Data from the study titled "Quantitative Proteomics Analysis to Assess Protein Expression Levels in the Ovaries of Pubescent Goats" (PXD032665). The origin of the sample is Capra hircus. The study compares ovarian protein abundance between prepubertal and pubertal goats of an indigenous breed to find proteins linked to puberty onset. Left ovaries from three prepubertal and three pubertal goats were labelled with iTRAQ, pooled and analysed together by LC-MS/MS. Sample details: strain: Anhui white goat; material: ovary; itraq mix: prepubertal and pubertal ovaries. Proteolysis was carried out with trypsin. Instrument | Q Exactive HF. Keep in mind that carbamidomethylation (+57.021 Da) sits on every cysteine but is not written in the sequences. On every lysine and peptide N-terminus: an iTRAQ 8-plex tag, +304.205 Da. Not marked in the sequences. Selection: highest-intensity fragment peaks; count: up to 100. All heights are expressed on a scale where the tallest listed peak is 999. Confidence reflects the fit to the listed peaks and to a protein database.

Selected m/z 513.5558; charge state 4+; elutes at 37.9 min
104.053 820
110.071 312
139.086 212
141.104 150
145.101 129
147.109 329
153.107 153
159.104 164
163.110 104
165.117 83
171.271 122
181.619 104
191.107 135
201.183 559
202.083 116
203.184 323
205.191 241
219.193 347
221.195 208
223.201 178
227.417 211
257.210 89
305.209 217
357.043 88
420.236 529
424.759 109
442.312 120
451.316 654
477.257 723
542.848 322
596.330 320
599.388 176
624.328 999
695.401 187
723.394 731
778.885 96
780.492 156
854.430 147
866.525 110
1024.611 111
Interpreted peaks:
104.053 → M immonium
202.083 → int(SN)
305.209 → cleaved tag
420.236 → b1
442.312 → y2(2+)
451.316 → y1
477.257 → b2
542.848 → y4(2+)
596.330 → a3
599.388 → y5(2+)
624.328 → b3
695.401 → a4
723.394 → b4
854.430 → b5
Suggested sequence: N(deam)GFVMLSNKK (confident, 99%)
Mods: deamidation on N1 | Mass error: -3.5 ppm | Matched intensity: 56% | Cleavages seen: 8 of 9 | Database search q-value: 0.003 | Neutral mass: 2050.194 Da | Residues whose order the peaks leave open: S7-N8